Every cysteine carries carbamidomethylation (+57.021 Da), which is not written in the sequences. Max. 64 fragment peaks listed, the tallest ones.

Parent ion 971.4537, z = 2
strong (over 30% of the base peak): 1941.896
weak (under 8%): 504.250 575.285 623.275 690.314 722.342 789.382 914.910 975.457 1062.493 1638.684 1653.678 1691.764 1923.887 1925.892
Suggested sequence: IHDQEVSASWVDATNNR
Confidence in the match: 0.99
PTMs: none | Monoisotopic mass: 1940.8977 Da | Share of listed intensity explained: 94% | Bonds covered: 10 of 16 | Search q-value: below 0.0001 | Neutral mass: 1940.893 Da | Residues whose order the peaks leave open: D3-E5, S7-A8, T14-R17
Assignments:
504.250 → y4
575.285 → y5
623.275 → b5
690.314 → y6
722.342 → b6
789.382 → y7
914.910 → y16^2
975.457 → y8
1062.493 → y9
1691.764 → y15
1941.896 → prec

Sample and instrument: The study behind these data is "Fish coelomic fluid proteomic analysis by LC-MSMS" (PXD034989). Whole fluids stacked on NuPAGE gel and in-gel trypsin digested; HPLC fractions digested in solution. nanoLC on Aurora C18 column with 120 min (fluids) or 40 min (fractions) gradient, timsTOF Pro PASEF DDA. Proteins were digested with trypsin. Acquisition was done on timsTOF Pro.